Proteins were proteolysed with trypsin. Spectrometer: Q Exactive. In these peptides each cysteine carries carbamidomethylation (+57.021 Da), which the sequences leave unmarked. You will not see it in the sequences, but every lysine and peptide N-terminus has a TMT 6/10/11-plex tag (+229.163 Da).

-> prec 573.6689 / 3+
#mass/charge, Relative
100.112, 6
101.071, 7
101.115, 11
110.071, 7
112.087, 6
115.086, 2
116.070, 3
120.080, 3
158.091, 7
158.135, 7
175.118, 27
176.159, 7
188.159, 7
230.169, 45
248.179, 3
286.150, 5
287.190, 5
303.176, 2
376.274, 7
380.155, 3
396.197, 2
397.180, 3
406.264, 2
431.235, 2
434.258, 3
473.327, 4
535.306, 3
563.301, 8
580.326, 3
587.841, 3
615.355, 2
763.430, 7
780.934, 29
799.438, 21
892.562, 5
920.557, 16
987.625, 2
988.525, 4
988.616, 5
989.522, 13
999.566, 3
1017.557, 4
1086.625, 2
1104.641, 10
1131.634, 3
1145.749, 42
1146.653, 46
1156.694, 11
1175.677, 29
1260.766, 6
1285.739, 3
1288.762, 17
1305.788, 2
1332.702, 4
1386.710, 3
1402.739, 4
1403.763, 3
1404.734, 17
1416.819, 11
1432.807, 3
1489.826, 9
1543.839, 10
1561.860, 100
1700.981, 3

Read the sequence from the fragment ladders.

At charge 3+, a precursor m/z of 573.6689 gives a neutral mass of 1717.985 Da.

y series, reading in from the C-terminus, initial value water plus a proton (19.018):
y1 175.118: +156.100 = R
y2 303.176: +128.058 = Q
y3 431.235: +128.059 = Q
y5 615.355: +184.120 = maybe A + L/I; order not shown
y7 799.438: +184.083 = maybe P + S; order not shown
y8 1156.694: +357.256 = K(+229.16)
y9 1285.739: +129.045 = E
y10 1432.807: +147.068 = F
Last y ion to MH+: 286.19 = G with the terminal +229.16

b series, read from the N-terminus, beginning at a proton (1.007):
b1 287.190: +286.183 = G with the terminal +229.16
b2 434.258: +147.068 = F
b3 563.301: +129.043 = E
b4 920.557: +357.256 = K(+229.16)
b6 1104.641: +184.084 = maybe P + S; order not shown
b7 1175.677: +71.036 = A
b8 1288.762: +113.085 = L/I
b9 1416.819: +128.057 = Q
Step from the final b ion to the whole peptide (MH+ - H2O): 284.16 = maybe Q + R; order not shown

Together the steps give GFEK<184.084>ALQQR, with each open stretch written as its mass. Mass does not tell L from I, so L stands for either.

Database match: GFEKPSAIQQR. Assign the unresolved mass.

PS weighs 184.085, for the gap of 184.084.
Total: 1717.988 Da calculated, 1717.985 Da from the precursor.

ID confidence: confident, 99%
Peak identities: immonium Q at 101.071 | immonium R-17 at 112.087 | immonium F at 120.080 | y1-17 at 158.091 | y1 at 175.118 | intact tag at 230.169 | y2-17 at 286.150 | b1 at 287.190 | y2 at 303.176 | a2 at 406.264 | y3 at 431.235 | b2 at 434.258 | a3 at 535.306 | b3 at 563.301 | y5 at 615.355 | y7 at 799.438 | a4 at 892.562 | b4 at 920.557 | b6-18 at 1086.625 | b6 at 1104.641 | y8 at 1156.694 | b7 at 1175.677 | a8 at 1260.766 | y9 at 1285.739 | b8 at 1288.762 | b9 at 1416.819 | y10 at 1432.807